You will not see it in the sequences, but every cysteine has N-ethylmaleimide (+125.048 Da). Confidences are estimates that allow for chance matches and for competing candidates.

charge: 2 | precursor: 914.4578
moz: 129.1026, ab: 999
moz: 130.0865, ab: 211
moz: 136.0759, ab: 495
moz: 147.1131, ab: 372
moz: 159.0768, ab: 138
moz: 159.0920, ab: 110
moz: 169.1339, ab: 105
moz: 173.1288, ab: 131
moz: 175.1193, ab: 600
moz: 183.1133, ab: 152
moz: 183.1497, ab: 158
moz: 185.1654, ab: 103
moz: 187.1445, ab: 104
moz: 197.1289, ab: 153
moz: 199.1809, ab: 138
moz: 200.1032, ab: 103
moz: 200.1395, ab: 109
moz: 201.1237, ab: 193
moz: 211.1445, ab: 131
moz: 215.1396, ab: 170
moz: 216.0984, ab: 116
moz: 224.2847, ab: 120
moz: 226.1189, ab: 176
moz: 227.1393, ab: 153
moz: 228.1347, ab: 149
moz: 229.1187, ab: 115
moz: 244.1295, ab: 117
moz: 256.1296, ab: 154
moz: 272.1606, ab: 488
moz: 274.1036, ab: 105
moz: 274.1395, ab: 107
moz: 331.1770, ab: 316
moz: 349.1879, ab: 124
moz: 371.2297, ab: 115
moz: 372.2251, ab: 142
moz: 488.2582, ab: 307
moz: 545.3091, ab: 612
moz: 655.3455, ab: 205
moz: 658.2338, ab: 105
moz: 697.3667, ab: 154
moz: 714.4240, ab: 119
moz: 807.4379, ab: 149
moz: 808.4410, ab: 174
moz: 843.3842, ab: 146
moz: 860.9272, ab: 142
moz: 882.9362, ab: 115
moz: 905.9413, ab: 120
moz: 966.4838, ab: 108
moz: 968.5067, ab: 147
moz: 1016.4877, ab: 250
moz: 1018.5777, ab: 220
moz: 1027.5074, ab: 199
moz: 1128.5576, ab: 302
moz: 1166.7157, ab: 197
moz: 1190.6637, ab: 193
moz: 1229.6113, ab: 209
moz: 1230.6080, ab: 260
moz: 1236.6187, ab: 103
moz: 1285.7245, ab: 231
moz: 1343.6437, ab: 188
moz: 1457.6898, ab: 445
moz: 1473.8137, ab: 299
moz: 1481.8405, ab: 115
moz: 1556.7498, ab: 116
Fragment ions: y(1) +R (175.1193), y(5) (843.3842), y(7) +LA (1027.5074), y(8) +T (1128.5576), y(9) +T (1229.6113), y(10) +N (1343.6437), y(11) +N (1457.6898), y(12) +V (1556.7498), b(2) +SA (159.0768), b(3) +L (272.1606), b(4) +V (371.2297), b(10)-NH3 (968.5067), precursor-NH3^2+ (905.9413), y(9) 13C (1230.6080)
Leading candidate: SALVNNTTLACICVR
Assignment confidence: almost certain
PTMs: only the fixed ones
Molecular formula: C77H130N22O25S2
Calculated mass: 1826.9019 Da
Precursor mass error: -0.5 ppm
Matched intensity: 27%
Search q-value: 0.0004
Observed mass: 1826.901 Da

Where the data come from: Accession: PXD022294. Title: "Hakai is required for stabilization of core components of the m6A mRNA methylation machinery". The sample is from Drosophila melanogaster. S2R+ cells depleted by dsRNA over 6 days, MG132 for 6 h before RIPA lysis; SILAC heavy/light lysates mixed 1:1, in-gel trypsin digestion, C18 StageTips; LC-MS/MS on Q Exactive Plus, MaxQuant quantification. Sample details: strain: S2R+; material: cells; genotype: control knockdown (lacZ dsRNA). The digesting enzyme was trypsin. Note that the data were acquired on Q Exactive Plus with HCD fragmentation.